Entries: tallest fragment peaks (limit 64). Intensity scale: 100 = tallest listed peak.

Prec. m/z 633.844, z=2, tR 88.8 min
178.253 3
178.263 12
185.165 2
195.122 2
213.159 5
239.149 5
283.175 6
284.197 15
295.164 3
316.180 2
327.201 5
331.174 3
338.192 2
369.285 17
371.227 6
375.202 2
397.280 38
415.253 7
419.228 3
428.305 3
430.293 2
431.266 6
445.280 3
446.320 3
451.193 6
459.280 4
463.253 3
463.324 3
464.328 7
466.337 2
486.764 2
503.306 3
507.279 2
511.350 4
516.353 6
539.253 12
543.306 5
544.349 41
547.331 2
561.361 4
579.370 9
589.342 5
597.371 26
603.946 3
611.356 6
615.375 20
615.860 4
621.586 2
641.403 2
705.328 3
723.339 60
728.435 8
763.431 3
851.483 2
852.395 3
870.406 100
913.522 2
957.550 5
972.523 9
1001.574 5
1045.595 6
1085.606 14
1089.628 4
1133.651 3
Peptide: IVAIFPSPM(+15.99)LY - confident
Chemical formula: C62H95N11O15S
Share of listed intensity explained: 61%
Backbone bonds with an ion: 8 of 10
From protein: Bifunctional 3'-phosphoadenosine 5'-phosphosulfate synthase 2 (PAPSS2, O95340)
Observed mass: 1265.673 Da
Identified fragments:
* 870.406 = y(7)
* 723.339 = y(6)
* 544.349 = b(5)
* 397.280 = b(4)
* 369.285 = a(4)
* 284.197 = b(3)
* 1085.606 = b(10)
* 539.253 = y(4)
* 972.523 = b(9)
* 728.435 = b(7)
* 431.266 = internal VAIF
* 516.353 = a(5)
* 213.159 = b(2)
* 295.164 = y(2)
* 852.395 = y(7)-H2O
* 705.328 = y(6)-H2O
* 641.403 = b(6)
* 185.165 = a(2)

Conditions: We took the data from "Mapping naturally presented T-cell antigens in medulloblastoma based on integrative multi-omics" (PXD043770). Sample source (organism): Homo sapiens. Sample conditions: material: brain tumor tissue; clinical group: medulloblastoma; extract: HLA class I immunoprecipitation (W6/32). Note that the peptides were measured with no protease digestion. Acquisition details: instrument Orbitrap Fusion Lumos, fragmentation CID.